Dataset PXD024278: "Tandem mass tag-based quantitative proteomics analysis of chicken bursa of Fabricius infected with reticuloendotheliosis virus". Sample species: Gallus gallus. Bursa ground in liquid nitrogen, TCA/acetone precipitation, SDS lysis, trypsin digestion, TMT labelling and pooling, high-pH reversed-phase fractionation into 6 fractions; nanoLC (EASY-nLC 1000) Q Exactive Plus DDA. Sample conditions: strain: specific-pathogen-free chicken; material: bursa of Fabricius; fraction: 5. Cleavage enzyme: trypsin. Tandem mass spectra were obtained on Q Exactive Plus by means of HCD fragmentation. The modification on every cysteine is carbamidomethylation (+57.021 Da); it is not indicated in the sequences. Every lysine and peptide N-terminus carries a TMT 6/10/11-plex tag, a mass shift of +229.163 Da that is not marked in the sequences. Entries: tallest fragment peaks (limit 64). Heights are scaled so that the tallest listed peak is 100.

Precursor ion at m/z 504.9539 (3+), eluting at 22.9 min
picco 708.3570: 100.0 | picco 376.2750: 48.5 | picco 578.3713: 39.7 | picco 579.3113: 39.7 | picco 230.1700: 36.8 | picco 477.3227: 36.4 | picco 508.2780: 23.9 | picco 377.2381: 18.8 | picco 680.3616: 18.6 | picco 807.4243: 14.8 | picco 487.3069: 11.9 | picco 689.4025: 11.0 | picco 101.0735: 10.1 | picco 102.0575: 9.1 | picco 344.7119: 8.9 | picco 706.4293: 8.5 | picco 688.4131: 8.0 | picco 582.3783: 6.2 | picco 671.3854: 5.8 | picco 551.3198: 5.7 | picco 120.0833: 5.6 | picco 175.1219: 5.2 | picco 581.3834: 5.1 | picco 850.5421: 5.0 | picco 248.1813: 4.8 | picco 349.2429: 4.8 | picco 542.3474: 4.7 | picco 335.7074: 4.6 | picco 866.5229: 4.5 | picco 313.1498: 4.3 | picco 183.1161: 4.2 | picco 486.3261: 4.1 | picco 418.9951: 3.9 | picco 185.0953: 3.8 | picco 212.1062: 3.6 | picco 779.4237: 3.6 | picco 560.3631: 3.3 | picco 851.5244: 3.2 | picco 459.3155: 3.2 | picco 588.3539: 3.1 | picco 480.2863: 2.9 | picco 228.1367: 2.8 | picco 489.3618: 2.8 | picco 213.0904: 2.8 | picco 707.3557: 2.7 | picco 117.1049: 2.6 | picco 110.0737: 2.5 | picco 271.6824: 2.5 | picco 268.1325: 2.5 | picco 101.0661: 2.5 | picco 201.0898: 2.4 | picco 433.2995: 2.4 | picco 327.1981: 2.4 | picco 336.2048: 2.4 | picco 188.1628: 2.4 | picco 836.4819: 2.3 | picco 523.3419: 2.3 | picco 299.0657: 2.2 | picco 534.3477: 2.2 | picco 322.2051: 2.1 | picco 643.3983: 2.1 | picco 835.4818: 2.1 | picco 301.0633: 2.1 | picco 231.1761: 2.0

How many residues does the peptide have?
The peptide is 9 residues long.

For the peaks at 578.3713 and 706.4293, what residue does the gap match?
Observed 128.0580, residue mass 128.0586, matched to glutamine (Q).

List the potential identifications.
FMAEVQTTK, 99%

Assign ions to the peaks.
230.1700 [tag ion]; 231.1761 [tag ion 13C]; 344.7119 [y4-H2O 2+]; 349.2429 [a1]; 376.2750 [y1]; 377.2381 [b1]; 459.3155 [y2-H2O]; 477.3227 [y2]; 480.2863 [a2]; 508.2780 [b2]; 551.3198 [a3]; 560.3631 [y3-H2O]; 578.3713 [y3]; 579.3113 [b3]; 680.3616 [a4]; 688.4131 [y4-H2O]; 689.4025 [y4-NH3]; 706.4293 [y4]; 708.3570 [b4]; 807.4243 [b5]

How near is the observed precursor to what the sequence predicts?
By calculation the m/z is 504.9547, which means an error of -1.6 ppm.

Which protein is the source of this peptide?
Signal transducer and activator of transcription (STAT6, A0A8V1A4W2), residues 594 to 602.

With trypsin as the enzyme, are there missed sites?
Count: 0.

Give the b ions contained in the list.
b1, b2, b3, b4 and b5.